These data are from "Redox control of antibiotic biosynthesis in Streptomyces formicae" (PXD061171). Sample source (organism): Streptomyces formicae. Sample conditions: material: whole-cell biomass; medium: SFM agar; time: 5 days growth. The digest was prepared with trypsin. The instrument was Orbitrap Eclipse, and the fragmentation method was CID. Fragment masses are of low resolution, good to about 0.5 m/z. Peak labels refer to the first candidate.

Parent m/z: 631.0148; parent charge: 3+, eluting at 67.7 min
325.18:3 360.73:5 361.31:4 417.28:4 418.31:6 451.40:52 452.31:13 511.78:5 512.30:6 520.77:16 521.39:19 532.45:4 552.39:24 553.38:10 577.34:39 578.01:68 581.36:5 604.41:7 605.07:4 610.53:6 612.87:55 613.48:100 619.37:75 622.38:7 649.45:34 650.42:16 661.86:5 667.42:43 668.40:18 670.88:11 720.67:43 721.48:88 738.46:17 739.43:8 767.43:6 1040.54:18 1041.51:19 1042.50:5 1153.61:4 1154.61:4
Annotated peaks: {"418.31": "b1", "451.40": "y1", "452.31": "y1 isotope", "511.78": "b7-H2O++", "520.77": "b7++", "552.39": "y2", "577.34": "b8++", "581.36": "b2", "610.53": "a3", "612.87": "b9++", "649.45": "y3-H2O", "667.42": "y3", "668.40": "y3 isotope", "720.67": "b11++", "738.46": "y4", "739.43": "y4 isotope", "767.43": "b4", "1040.54": "b7", "1153.61": "b8"}
Peptide candidates:
1) [TMTpro]-LYGEGTDLADTK[TMTpro] | 0.99
PTMs: a TMTpro tag on the N-terminus and a TMTpro tag on K12; Chemical formula: C71[13C]14H137N15[15N]4O28; Calculated mass: 1890.0232 Da; Precursor error: -0.3 ppm; Share of listed intensity explained: 47%; Backbone bonds with an ion: 8 of 11; Source protein: Maltose/maltodextrin ABC transporter, substrate binding periplasmic protein MalE (KY5_2223, A0A291Q685); Residues: 211-222; Organism: Streptomyces formicae; Neutral mass: 1890.023 Da; Residues whose order the peaks leave open: G3-E4, G5-D7